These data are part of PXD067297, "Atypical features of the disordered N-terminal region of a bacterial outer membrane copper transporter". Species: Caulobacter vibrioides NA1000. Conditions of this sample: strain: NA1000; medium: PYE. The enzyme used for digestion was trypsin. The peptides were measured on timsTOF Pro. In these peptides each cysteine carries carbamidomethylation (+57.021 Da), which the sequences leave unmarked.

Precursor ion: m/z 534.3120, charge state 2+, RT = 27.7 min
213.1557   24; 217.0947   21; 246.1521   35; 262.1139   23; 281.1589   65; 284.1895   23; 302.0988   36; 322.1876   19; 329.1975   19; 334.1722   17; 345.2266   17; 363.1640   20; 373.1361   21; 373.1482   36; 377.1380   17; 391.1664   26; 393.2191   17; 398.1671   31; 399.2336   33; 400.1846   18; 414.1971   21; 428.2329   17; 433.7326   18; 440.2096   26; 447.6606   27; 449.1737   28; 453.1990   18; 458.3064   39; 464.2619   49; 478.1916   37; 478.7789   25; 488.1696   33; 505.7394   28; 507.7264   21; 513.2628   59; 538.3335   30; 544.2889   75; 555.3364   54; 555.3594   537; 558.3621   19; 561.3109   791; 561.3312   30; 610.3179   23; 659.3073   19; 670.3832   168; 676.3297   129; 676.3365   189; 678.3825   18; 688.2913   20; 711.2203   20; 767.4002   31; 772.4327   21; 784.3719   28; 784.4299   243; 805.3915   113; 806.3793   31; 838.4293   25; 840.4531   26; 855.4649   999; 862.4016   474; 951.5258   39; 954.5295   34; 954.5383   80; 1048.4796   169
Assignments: y(2) +AR 246.1521 | y(3) +V 345.2266 | y(4) +L 458.3064 | y(5) +P 555.3594 | y(6) +D 670.3832 | y(7) +N 784.4299 | y(8) +A 855.4649 | y(8)++ 428.2329 | y(9) +V 954.5383 | b(2) +LV 213.1557 | b(5) +AND 513.2628 | b(6) +P 610.3179 | y(5)-NH3 538.3335 | y(7)-NH3 767.4002 | y(8)-NH3 838.4293 | ANDP internal 398.1671 | NDPL internal 440.2096
Peptide: LVANDPLVAR, secure
Mods: none; Formula: C47H82N14O14; Monoisotopic mass: 1066.6135 Da; Precursor mass error: -3.8 ppm; Protein match: beta-N-acetylhexosaminidase (CCNA_02085, A0A0H3C9G9); Location: 96-105; Taxon: Caulobacter vibrioides; Precursor neutral mass: 1066.609 Da; Specificity: one end was not made by the enzyme